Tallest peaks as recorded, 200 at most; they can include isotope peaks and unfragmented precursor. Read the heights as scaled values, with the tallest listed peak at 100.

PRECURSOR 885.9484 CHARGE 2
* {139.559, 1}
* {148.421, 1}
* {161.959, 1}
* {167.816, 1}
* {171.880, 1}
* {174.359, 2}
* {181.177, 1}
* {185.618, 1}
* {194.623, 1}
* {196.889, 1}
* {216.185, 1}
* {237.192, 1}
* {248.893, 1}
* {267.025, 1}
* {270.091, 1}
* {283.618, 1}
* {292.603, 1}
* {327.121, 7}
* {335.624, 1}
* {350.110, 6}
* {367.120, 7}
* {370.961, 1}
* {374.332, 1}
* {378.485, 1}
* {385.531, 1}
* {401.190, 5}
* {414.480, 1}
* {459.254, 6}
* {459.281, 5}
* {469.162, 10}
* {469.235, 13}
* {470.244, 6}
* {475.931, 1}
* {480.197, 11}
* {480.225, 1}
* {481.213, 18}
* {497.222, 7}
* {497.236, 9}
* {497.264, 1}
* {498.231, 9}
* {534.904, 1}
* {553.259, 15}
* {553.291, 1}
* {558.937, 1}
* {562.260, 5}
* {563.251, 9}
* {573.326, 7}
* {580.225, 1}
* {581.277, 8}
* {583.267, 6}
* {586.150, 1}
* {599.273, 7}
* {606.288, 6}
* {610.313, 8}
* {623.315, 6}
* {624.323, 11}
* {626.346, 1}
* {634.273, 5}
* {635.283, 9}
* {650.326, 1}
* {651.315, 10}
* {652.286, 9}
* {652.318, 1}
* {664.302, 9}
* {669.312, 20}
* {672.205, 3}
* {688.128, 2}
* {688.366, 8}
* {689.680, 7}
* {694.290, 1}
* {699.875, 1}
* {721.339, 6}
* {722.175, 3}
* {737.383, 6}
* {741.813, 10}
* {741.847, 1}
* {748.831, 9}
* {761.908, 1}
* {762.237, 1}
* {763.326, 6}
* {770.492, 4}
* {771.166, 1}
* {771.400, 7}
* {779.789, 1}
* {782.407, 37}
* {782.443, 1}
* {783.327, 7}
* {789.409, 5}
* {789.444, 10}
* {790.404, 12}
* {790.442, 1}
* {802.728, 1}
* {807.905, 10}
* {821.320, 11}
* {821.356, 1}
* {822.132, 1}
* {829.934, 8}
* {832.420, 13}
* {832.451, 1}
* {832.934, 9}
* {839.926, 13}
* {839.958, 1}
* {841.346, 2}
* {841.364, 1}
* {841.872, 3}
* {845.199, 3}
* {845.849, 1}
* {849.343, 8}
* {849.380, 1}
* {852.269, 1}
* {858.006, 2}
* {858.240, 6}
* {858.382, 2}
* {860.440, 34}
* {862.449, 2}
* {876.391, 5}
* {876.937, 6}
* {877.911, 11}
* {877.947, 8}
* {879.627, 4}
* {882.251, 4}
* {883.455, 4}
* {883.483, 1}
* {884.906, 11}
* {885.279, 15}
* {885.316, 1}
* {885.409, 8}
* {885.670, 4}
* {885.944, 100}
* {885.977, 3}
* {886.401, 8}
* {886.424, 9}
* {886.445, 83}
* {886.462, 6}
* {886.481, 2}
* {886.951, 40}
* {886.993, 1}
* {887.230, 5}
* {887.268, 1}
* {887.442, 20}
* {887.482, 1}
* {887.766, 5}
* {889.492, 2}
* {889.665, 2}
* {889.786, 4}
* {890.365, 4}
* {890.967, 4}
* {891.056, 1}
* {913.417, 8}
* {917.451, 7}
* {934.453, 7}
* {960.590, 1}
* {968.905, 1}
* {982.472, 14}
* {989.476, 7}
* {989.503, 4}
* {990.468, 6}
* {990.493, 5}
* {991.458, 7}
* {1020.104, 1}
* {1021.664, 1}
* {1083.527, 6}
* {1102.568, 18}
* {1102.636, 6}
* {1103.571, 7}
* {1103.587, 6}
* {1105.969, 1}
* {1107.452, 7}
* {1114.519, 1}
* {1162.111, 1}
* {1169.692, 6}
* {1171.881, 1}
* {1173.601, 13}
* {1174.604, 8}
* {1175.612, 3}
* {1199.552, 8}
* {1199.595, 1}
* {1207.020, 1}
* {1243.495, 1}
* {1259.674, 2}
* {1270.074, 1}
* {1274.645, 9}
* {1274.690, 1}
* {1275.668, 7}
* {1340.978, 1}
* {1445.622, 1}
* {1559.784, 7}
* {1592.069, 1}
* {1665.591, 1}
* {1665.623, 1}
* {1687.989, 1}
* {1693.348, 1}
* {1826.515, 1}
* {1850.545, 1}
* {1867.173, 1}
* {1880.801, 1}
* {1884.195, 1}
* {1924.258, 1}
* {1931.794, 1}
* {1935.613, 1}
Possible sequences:
  (+57.02)-GPDGLTALEATDNQAIK, probability 0.70
Precursor neutral mass: 1769.882 Da
Matched peaks: 469.235 (a5) | 497.236 (b5) | 573.326 (y5) | 651.315 (b7-H2O) | 652.318 (b7-H2O 13C) | 669.312 (b7) | 688.366 (y6) | 771.400 (y7-H2O) | 782.407 (b8) | 789.409 (y7) | 860.440 (y8) | 876.937 (precursor-H2O 2+) | 885.944 (precursor 2+) | 982.472 (b10) | 989.503 (y9) | 1083.527 (b11) | 1102.568 (y10) | 1103.571 (y10 13C) | 1173.601 (y11) | 1174.604 (y11 13C) | 1175.612 (y11 13C2) | 1274.645 (y12) | 1559.784 (y15)

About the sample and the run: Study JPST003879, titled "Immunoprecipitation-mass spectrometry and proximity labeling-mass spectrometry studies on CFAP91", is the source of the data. Sample species: Mus musculus. Experimental condition: method: nanoLC-MS/MS, timsTOF Pro. Proteins were digested with trypsin.